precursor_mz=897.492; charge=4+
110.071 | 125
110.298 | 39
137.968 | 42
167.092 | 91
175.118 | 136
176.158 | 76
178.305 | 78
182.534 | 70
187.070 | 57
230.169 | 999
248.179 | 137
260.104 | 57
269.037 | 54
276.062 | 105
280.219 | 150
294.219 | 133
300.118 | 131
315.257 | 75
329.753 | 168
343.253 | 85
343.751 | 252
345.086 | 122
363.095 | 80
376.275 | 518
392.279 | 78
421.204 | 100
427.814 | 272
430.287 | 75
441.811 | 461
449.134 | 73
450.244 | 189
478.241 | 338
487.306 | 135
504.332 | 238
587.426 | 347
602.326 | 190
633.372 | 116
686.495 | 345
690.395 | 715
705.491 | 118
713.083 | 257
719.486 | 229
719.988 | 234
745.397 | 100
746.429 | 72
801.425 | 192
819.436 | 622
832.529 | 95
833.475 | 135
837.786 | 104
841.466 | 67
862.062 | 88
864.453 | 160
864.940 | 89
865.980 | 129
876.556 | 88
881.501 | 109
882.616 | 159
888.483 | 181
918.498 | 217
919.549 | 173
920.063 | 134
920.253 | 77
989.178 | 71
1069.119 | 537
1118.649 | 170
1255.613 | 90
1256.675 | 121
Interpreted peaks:
376.275	y1
504.332	y2
633.372	y3
690.395	y4
819.436	y5
918.498	y6
587.426	b1
294.219	b1^2+
686.495	b2
343.751	b2^2+
392.279	b3^2+
882.616	b4
441.811	b4^2+
719.486	b7^2+
832.529	b9^2+
1069.119	b14^2+
713.083	b14^3+
1118.649	b15^2+
837.786	b17^3+
487.306	y2-17
801.425	y5-18
187.070	EG internal
260.104	VC(+57.02) internal
276.062	C(+57.02)D internal
300.118	PSD internal
345.086	C(+57.02)DS-18 internal
363.095	C(+57.02)DS internal
230.169	tag ion
719.988	b7^2+ 13C
Likeliest peptide: (+229.16)-K(+229.16)VPVPTK(+229.16)PESSPSDVC(+57.02)DSAVEGEQK(+229.16) (99%)
Mods: a TMT 6/10/11-plex tag on the N-terminus, a TMT 6/10/11-plex tag on K1, a TMT 6/10/11-plex tag on K7, carbamidomethylation on C16 and a TMT 6/10/11-plex tag on K25 | Theoretical neutral mass: 3585.9372 Da | Matched intensity: 63% | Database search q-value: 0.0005 | Protein: Jouberin (Ahi1, Q8K3E5) | Position in protein: 94-118 | Protein's organism: Mus musculus | Measured neutral mass: 3585.939 Da | Order not fixed by the main ion series: P5-K7, P8-E9, S10-D14, C16-D17, S18-A19

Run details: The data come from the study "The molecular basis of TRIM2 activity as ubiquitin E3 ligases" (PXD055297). Species in the dataset: Homo sapiens and Mus musculus. Conditions of this sample: method: TMT isobaric labelling, high pH reversed-phase fractionation, nanoLC-MS/MS DDA; fraction: fraction 3. Proteolytic enzyme: trypsin. Dissociation method: HCD.